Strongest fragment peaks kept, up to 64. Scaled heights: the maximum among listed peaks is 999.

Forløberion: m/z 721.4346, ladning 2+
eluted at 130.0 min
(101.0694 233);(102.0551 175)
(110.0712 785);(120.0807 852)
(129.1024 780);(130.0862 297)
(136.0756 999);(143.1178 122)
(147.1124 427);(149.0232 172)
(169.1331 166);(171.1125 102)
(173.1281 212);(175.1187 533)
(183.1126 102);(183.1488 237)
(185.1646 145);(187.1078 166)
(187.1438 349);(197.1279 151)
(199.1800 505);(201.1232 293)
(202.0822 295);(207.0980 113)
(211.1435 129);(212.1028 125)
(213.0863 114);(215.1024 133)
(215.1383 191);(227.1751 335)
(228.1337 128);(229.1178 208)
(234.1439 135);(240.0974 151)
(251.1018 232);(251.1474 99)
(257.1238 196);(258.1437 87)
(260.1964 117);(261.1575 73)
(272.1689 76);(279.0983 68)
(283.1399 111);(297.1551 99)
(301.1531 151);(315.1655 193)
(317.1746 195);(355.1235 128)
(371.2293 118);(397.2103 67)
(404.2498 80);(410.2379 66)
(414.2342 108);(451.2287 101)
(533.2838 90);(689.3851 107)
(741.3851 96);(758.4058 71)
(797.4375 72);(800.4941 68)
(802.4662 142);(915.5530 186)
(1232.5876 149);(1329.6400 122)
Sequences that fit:
#1 ILNSVLLSNVEIK | high
Modified residues: none
Molecular formula: C65H116N16O20
Theoretical neutral mass: 1440.8552 Da
Cleavages seen: 6 of 12
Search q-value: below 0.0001
From protein: Translation initiation factor eIF2B subunit gamma (A0A3Q0KV47)
Protein's organism: Schistosoma mansoni
Neutral mass: 1440.855 Da
Stretches of unproven order: N3-V5, S8-E11
Ions assigned: 102.0551 -> imm. E, 129.1024 -> y1-H2O, 130.0862 -> y1-NH3, 147.1124 -> y1, 199.1800 -> a2, 227.1751 -> b2, 260.1964 -> y2, 371.2293 -> y3-H2O, 410.2379 -> b4-H2O, 689.3851 -> y6, 802.4662 -> y7, 915.5530 -> y8

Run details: This one is from Schistosoma mansoni. The sample: material: male head; time: adult, 45 days after mouse infection; sex: male. Protein digestion was performed with trypsin.